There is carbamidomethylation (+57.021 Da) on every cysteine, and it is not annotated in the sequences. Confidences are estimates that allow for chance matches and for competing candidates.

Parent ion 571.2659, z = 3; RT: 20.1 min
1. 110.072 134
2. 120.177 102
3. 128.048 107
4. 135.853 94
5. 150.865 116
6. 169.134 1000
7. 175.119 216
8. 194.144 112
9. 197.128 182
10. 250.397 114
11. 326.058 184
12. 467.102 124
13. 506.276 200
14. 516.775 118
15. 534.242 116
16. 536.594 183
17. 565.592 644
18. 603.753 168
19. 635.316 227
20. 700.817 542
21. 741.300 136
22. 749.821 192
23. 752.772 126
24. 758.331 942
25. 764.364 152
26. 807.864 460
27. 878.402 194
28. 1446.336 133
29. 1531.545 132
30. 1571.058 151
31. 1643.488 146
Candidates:
1. PVDNRDHNEEMVTR [0.99]
Elemental formula: C68H110N24O26S
Monoisotopic mass: 1710.7744 Da
Precursor mass error: +0.9 ppm
Share of listed intensity explained: 71%
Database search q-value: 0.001
Source protein: Secretogranin-1 (Chgb, P16014)
Residues: 22-35
Peptide ends: one end was not made by the enzyme
Order not shown by the fragments: N4-H7, M11-T13
Labelled peaks: 175.119 y1 +R; 506.276 y4 +MVT; 635.316 y5 +E; 764.364 y6 +E; 878.402 y7 +N; 700.817 y11^2; 758.331 y12^2 +D; 807.864 y13^2 +V; 197.128 b2 +PV; 603.753 b10^2; 749.821 y12-17^2; 169.134 a2; 565.592 parent-17^3; 110.072 immonium H

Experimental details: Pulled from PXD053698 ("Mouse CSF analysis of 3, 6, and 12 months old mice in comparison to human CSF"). Species in the dataset: Homo sapiens and Mus musculus. The sample: material: cerebrospinal fluid. The proteins underwent trypsin digestion. Instrument and fragmentation method: Q Exactive, HCD.